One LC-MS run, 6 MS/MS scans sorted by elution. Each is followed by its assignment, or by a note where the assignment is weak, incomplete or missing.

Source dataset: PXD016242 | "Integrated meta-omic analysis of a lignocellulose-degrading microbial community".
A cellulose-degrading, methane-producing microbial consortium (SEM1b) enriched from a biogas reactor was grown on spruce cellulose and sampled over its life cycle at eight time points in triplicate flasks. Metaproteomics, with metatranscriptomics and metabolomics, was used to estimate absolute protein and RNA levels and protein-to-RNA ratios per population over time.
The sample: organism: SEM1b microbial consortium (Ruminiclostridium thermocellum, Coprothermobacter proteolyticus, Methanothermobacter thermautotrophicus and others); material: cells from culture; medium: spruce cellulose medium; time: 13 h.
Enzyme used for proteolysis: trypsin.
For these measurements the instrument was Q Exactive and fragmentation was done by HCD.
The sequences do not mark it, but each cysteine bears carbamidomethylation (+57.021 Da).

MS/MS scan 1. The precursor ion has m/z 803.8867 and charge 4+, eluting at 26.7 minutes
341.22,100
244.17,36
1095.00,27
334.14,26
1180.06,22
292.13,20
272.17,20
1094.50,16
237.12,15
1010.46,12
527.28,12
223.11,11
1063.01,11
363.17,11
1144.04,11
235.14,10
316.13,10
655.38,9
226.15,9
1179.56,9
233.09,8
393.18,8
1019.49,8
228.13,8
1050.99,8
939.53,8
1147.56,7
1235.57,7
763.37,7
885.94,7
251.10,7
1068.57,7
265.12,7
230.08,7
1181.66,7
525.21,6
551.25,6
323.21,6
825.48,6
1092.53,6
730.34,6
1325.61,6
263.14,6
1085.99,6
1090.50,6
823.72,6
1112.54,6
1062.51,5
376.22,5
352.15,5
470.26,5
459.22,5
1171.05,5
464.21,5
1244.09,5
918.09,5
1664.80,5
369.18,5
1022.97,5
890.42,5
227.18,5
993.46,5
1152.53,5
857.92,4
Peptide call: IVYSTYQAVSGAGHN[+0.9840]GYM[+15.9949]DLENGLKGEPPK 0.75
Ion assignments:
341.22,100 y3
244.17,36 y2
1095.00,27 y21^2+i
334.14,26 YST-H2O internal
1180.06,22 y23^2+i
292.13,20 n/a
272.17,20 n/a
1094.50,16 y21^2
237.12,15 n/a
1010.46,12 n/a
527.28,12 y5
223.11,11 n/a
1063.01,11 y21-CH4SO^2+i
363.17,11 YQA internal
1144.04,11 y22^2
235.14,10 n/a
316.13,10 n/a
655.38,9 y6
226.15,9 y2-H2O
1179.56,9 y23^2
233.09,8 n/a
393.18,8 TYQ internal
1019.49,8 n/a
228.13,8 n/a
1050.99,8 y20^2
939.53,8 y9
1147.56,7 y23-CH4SO^2
1235.57,7 n/a
763.37,7 n/a
885.94,7 n/a
251.10,7 n/a
1068.57,7 y10
265.12,7 n/a
230.08,7 n/a
1181.66,7 y11
525.21,6 n/a
551.25,6 n/a
323.21,6 y3-H2O
825.48,6 y8
1092.53,6 n/a
730.34,6 n/a
1325.61,6 n/a
263.14,6 n/a
1085.99,6 y21-NH3^2
1090.50,6 n/a
823.72,6 n/a
1112.54,6 n/a
1062.51,5 y21-CH4SO^2
376.22,5 b3
352.15,5 YST internal
470.26,5 y4
459.22,5 n/a
1171.05,5 y23-NH3^2
464.21,5 TYQA internal
1244.09,5 n/a
918.09,5 n/a
1664.80,5 n/a
369.18,5 n/a
1022.97,5 n/a
890.42,5 n/a
227.18,5 n/a
993.46,5 n/a
1152.53,5 n/a
857.92,4 n/a

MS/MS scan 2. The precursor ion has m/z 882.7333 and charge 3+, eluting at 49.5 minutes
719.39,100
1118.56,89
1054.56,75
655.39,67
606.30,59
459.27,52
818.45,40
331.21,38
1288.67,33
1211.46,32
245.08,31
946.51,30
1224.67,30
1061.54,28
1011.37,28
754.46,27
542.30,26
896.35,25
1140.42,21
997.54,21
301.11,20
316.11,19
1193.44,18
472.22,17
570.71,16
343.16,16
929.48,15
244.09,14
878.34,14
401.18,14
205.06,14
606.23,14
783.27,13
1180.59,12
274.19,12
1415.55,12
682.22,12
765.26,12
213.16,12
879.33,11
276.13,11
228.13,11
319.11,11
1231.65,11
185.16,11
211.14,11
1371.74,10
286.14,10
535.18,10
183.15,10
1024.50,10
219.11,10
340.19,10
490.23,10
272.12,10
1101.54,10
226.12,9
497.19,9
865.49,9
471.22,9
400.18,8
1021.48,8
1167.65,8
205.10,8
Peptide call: M[+31.9898]GNSEMTLDEAFGLGDQVLM[+15.9949]QGVR 0.60; or MGNSEM[+31.9898]TLDEAFGLGDQVLM[+15.9949]QGVR 0.30
Localization is not certain.
Source protein: Cell division protein FtsZ (ftsZ, B5Y8D3) | Protein positions: 175-198
Ion assignments, assuming the first:
719.39,100 y6
1118.56,89 y10
1054.56,75 y10-CH4SO
655.39,67 y6-CH4SO
606.30,59 y5
459.27,52 y4
818.45,40 y7
331.21,38 y3
1288.67,33 y12
1211.46,32 b11
245.08,31 DE internal
946.51,30 y8
1224.67,30 y12-CH4SO
1061.54,28 y9
1011.37,28 b9
754.46,27 y7-CH4SO
542.30,26 y5-CH4SO
896.35,25 b8
1140.42,21 b10
997.54,21 y9-CH4SO
301.11,20 GDQ internal
316.11,19 DEA internal
1193.44,18 b11-H2O
472.22,17 n/a
570.71,16 n/a
343.16,16 DQV internal
929.48,15 y8-NH3
244.09,14 DQ internal
878.34,14 b8-H2O
401.18,14 n/a
205.06,14 n/a
606.23,14 n/a
783.27,13 b7
1180.59,12 n/a
274.19,12 y2
1415.55,12 b13
682.22,12 b6
765.26,12 b7-H2O
213.16,12 VL internal
879.33,11 b8-NH3
276.13,11 AFG internal
228.13,11 QV internal
319.11,11 n/a
1231.65,11 y11
185.16,11 VL-CO internal
211.14,11 n/a
1371.74,10 y13-CH4SO
286.14,10 LGD internal
535.18,10 n/a
183.15,10 n/a
1024.50,10 n/a
219.11,10 AF internal
340.19,10 n/a
490.23,10 n/a
272.12,10 n/a
1101.54,10 y10-NH3
226.12,9 n/a
497.19,9 n/a
865.49,9 n/a
471.22,9 n/a
400.18,8 GDQV internal
1021.48,8 n/a
1167.65,8 y11-CH4SO
205.10,8 FG internal

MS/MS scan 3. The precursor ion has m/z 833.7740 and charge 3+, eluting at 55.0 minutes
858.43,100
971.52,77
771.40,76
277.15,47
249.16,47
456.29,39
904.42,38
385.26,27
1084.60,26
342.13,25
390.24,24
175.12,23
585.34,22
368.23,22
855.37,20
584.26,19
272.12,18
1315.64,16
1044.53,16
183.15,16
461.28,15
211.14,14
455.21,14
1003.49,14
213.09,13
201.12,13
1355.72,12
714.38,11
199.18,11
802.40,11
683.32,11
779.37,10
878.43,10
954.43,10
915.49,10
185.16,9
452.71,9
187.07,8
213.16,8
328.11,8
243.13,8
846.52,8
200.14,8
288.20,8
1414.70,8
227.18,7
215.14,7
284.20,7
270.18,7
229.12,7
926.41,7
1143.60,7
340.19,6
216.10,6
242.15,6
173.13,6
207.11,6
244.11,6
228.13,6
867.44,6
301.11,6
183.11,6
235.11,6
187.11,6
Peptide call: YILAPDEIEVGDVIISGEEAPIR via the M+1 peak 0.99
Modified residues: none | Bond coverage: 18 of 22 | Source protein: Large ribosomal subunit protein uL2 (rplB, B5Y985) | Protein positions: 104-126 | Order taken from the database: Y1-I2, P5-E7, G11-D12
Ion assignments:
858.43,100 y8
971.52,77 y9
771.40,76 y7
277.15,47 b2
249.16,47 a2
456.29,39 y4
904.42,38 n/a
385.26,27 y3
1084.60,26 y10
342.13,25 PDE internal
390.24,24 b3
175.12,23 y1
585.34,22 y5
368.23,22 y3-NH3
855.37,20 n/a
584.26,19 PDEIE internal
272.12,18 VGD internal
1315.64,16 b12
1044.53,16 b9
183.15,16 PI-CO internal
461.28,15 b4
211.14,14 PI internal
455.21,14 PDEI internal
1003.49,14 n/a
213.09,13 PD internal
201.12,13 IS internal
1355.72,12 y13
714.38,11 y6
199.18,11 IL-CO internal
802.40,11 b7
683.32,11 PDEIEV internal
779.37,10 n/a
878.43,10 n/a
954.43,10 n/a
915.49,10 b8
185.16,9 VI-CO internal
452.71,9 n/a
187.07,8 GE internal
213.16,8 VI internal
328.11,8 n/a
243.13,8 EI internal
846.52,8 n/a
200.14,8 n/a
288.20,8 y2
1414.70,8 b13
227.18,7 IL internal
215.14,7 EI-CO internal
284.20,7 n/a
270.18,7 n/a
229.12,7 EV internal
926.41,7 n/a
1143.60,7 b10
340.19,6 n/a
216.10,6 n/a
242.15,6 n/a
173.13,6 IS-CO internal
207.11,6 n/a
244.11,6 n/a
228.13,6 n/a
867.44,6 n/a
301.11,6 n/a
183.11,6 IS-H2O internal
235.11,6 n/a
187.11,6 n/a

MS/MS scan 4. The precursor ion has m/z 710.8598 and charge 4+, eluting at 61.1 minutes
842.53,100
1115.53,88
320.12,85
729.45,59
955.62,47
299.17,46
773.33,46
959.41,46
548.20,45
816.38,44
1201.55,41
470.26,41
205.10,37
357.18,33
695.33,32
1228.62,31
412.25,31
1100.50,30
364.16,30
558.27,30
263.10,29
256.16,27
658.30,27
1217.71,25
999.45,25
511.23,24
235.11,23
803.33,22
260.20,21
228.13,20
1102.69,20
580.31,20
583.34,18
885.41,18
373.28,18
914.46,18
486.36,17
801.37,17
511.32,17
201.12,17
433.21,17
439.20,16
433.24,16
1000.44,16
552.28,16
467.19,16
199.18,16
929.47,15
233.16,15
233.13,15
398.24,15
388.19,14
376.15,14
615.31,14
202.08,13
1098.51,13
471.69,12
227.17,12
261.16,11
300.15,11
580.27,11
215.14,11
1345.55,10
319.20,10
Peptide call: NSLTRDEIADIIGQITTNW[+3.9949]DFNTAK 0.90
Modified residues: oxidation to kynurenine on W19 | Bond coverage: 13 of 24 | Source protein: Periplasmic sugar-binding protein (rbsB, B5Y8T2) | Protein positions: 206-230 | Order taken from the database: N1-S2, L3-E7, A9-D10, I12-I15, T23-K25
Ion assignments:
842.53,100 n/a
1115.53,88 b10
320.12,85 n/a
729.45,59 n/a
955.62,47 n/a
299.17,46 IGQ internal
773.33,46 n/a
959.41,46 n/a
548.20,45 n/a
816.38,44 b7
1201.55,41 y10
470.26,41 n/a
205.10,37 n/a
357.18,33 n/a
695.33,32 y6
1228.62,31 b11
412.25,31 IIGQ internal
1100.50,30 y9
364.16,30 n/a
558.27,30 b10^2
263.10,29 n/a
256.16,27 n/a
658.30,27 n/a
1217.71,25 n/a
999.45,25 y8
511.23,24 n/a
235.11,23 n/a
803.33,22 n/a
260.20,21 n/a
228.13,20 n/a
1102.69,20 n/a
580.31,20 y5
583.34,18 n/a
885.41,18 y7
373.28,18 n/a
914.46,18 n/a
486.36,17 n/a
801.37,17 n/a
511.32,17 n/a
201.12,17 y2-NH3
433.21,17 n/a
439.20,16 n/a
433.24,16 y4
1000.44,16 n/a
552.28,16 n/a
467.19,16 n/a
199.18,16 n/a
929.47,15 b8
233.16,15 n/a
233.13,15 n/a
398.24,15 n/a
388.19,14 n/a
376.15,14 n/a
615.31,14 n/a
202.08,13 b2
1098.51,13 b10-NH3
471.69,12 n/a
227.17,12 n/a
261.16,11 n/a
300.15,11 IAD internal
580.27,11 n/a
215.14,11 n/a
1345.55,10 n/a
319.20,10 y3

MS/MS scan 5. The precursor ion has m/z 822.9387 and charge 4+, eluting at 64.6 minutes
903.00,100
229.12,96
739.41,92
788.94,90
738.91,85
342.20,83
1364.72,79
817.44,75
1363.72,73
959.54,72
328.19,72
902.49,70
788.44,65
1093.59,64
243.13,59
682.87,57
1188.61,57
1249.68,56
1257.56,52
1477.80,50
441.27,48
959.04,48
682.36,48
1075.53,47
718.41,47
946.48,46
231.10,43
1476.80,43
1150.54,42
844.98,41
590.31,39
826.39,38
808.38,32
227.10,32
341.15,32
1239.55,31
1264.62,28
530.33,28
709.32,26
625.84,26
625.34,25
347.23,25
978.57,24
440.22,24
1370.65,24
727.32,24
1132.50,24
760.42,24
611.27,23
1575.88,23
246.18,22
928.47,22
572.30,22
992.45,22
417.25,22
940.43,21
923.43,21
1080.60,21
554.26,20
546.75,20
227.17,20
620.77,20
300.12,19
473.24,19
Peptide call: EEKPENVNSTEIIDIVLNGVDFIKNETVK via the M+2 peak 0.99
Modified residues: none | Bond coverage: 17 of 28 | Source protein: Chemotaxis protein CheA (Cthe_0810, A3DDL6) | Protein positions: 80-108 | Order taken from the database: E1-N6, S9-E11, G19-V20, F22-I23, N25-E26, V28-K29
Ion assignments:
903.00,100 y16^2+i
229.12,96 ID internal
739.41,92 y13^2+i
788.94,90 y14^2+i
738.91,85 y13^2
342.20,83 IID internal
1364.72,79 y12+i
817.44,75 n/a
1363.72,73 y12
959.54,72 y17^2+i
328.19,72 DIV internal
902.49,70 y16^2
788.44,65 y14^2
1093.59,64 y9
243.13,59 EI internal
682.87,57 y12^2+i
1188.61,57 n/a
1249.68,56 y11
1257.56,52 b11
1477.80,50 y13+i
441.27,48 IDIV internal
959.04,48 y17^2
682.36,48 y12^2
1075.53,47 n/a
718.41,47 y6
946.48,46 n/a
231.10,43 a2
1476.80,43 y13
1150.54,42 n/a
844.98,41 y15^2
590.31,39 y5
826.39,38 b7
808.38,32 b7-H2O
227.10,32 PE internal
341.15,32 PEN internal
1239.55,31 b11-H2O
1264.62,28 n/a
530.33,28 n/a
709.32,26 b6-H2O
625.84,26 y11^2+i
625.34,25 y11^2
347.23,25 y3
978.57,24 y8
440.22,24 PENV internal
1370.65,24 b12
727.32,24 b6
1132.50,24 n/a
760.42,24 n/a
611.27,23 n/a
1575.88,23 y14
246.18,22 y2
928.47,22 n/a
572.30,22 y5-H2O
992.45,22 n/a
417.25,22 n/a
940.43,21 b8
923.43,21 n/a
1080.60,21 n/a
554.26,20 PENVN internal
546.75,20 n/a
227.17,20 II internal
620.77,20 b11-NH3^2
300.12,19 n/a
473.24,19 KNET internal

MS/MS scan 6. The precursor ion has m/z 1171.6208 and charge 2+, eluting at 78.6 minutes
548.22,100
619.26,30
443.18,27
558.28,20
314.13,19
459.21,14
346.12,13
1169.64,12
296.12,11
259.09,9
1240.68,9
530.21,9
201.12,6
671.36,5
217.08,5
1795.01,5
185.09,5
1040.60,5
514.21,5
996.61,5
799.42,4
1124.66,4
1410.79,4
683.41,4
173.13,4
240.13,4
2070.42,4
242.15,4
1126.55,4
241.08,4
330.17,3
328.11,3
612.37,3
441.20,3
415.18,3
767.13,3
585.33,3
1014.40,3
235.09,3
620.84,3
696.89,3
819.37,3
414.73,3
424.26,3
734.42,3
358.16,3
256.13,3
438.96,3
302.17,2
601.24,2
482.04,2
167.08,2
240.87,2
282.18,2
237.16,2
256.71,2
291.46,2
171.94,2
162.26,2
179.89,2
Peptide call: no peptide assigned